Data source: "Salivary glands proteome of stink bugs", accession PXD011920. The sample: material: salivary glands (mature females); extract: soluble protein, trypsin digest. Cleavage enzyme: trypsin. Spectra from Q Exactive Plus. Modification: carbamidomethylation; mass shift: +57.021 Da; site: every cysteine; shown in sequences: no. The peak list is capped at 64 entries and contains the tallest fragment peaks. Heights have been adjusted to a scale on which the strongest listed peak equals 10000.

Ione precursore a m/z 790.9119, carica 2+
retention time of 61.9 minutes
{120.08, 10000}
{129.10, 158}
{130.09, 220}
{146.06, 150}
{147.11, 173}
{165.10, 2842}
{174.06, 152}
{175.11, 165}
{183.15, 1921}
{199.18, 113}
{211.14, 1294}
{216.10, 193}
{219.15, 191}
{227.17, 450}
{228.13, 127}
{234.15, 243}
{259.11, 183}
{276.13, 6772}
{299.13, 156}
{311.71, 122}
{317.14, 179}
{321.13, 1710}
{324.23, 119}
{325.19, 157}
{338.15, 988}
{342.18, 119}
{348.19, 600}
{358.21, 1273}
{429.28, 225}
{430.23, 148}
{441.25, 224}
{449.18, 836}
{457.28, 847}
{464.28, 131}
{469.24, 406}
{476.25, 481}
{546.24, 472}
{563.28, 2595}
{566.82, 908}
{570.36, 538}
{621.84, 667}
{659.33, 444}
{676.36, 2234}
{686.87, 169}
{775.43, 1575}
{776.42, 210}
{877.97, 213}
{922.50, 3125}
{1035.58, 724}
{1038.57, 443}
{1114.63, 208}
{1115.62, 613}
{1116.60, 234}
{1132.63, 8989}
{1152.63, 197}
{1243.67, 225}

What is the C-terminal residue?
K (lysine).

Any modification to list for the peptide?
Yes, record acetylation on the N-terminus.

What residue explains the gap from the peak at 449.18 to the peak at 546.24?
The residue matching the gap of 97.06 is proline (P), residue mass 97.05.

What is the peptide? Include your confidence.
[+42.0106]-MFQPIFVLSQNSK 0.99

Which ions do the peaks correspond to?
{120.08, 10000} Imm-F
{129.10, 158} y(1)-H2O+
{130.09, 220} y(1)-NH3+
{146.06, 150} a(1)+
{147.11, 173} y(1)+
{165.10, 2842} unassigned
{174.06, 152} b(1)+
{175.11, 165} unassigned
{183.15, 1921} internal-PI-CO
{199.18, 113} unassigned
{211.14, 1294} internal-PI
{216.10, 193} internal-SQ
{219.15, 191} unassigned
{227.17, 450} unassigned
{228.13, 127} unassigned
{234.15, 243} y(2)+
{259.11, 183} unassigned
{276.13, 6772} internal-FQ
{299.13, 156} unassigned
{311.71, 122} unassigned
{317.14, 179} unassigned
{321.13, 1710} b(2)+
{324.23, 119} unassigned
{325.19, 157} unassigned
{338.15, 988} unassigned
{342.18, 119} unassigned
{348.19, 600} y(3)+
{358.21, 1273} internal-PIF
{429.28, 225} unassigned
{430.23, 148} unassigned
{441.25, 224} unassigned
{449.18, 836} b(3)+
{457.28, 847} internal-PIFV
{464.28, 131} unassigned
{469.24, 406} unassigned
{476.25, 481} y(4)+
{546.24, 472} b(4)+
{563.28, 2595} y(5)+
{566.82, 908} y(10)++
{570.36, 538} internal-PIFVL
{621.84, 667} y(11)-H2O++
{659.33, 444} unassigned
{676.36, 2234} y(6)+
{686.87, 169} unassigned
{775.43, 1575} y(7)+
{776.42, 210} unassigned
{877.97, 213} unassigned
{922.50, 3125} y(8)+
{1035.58, 724} y(9)+
{1038.57, 443} unassigned
{1114.63, 208} y(10)-H2O+
{1115.62, 613} y(10)-NH3+
{1116.60, 234} unassigned
{1132.63, 8989} y(10)+
{1152.63, 197} unassigned
{1243.67, 225} y(11)-NH3+

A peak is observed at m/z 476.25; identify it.
Ion: y(4)+. m/z: 476.25. Corresponds to the last 4 residues (QNSK), charge 1+.